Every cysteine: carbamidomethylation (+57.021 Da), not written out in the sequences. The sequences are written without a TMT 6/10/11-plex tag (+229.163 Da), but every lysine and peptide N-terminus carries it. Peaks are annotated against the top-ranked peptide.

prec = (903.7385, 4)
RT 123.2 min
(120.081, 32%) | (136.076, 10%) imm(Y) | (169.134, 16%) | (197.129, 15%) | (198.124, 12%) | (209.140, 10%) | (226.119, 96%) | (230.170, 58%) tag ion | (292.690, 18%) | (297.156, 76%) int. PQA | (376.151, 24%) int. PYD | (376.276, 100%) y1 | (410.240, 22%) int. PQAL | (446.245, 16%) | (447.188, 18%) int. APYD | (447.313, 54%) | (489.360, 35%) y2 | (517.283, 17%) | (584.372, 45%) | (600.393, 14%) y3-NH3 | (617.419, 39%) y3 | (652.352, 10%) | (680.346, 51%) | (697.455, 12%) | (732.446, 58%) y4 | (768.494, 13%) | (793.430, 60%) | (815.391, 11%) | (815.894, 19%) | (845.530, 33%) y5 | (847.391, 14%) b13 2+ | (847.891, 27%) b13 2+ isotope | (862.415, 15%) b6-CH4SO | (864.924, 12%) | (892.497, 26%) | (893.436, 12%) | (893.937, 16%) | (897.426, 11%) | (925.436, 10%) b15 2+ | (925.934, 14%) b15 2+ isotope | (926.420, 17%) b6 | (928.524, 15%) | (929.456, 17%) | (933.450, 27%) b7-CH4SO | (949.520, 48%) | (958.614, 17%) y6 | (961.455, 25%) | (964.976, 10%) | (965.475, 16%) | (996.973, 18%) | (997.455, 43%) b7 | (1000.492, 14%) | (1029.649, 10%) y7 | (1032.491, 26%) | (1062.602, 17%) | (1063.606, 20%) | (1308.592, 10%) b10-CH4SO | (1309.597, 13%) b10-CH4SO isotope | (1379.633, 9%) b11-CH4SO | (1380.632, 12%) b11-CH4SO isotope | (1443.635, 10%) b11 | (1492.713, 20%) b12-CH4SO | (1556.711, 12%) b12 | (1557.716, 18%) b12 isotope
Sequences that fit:
- M(ox)GYAEEAPYDAIHVGAAAPVVPQALIDQLK, probability 90%
PTMs: oxidation on M1; Monoisotopic mass: 3610.9111 Da; Precursor error: +3.8 ppm; Bond coverage: 13 of 29; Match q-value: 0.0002; Source protein: Protein-L-isoaspartate(D-aspartate) O-methyltransferase (Pcmt1, P23506); Observed mass: 3610.925 Da

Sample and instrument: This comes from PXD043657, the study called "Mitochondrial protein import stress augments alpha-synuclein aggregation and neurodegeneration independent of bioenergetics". The sample is from Mus musculus. Sample details: material: spinal cord, Triton X-100 insoluble fraction; extract: 0.5% Triton X-100 insoluble fraction. Digested with trypsin. Spectra were acquired on Orbitrap Fusion Lumos.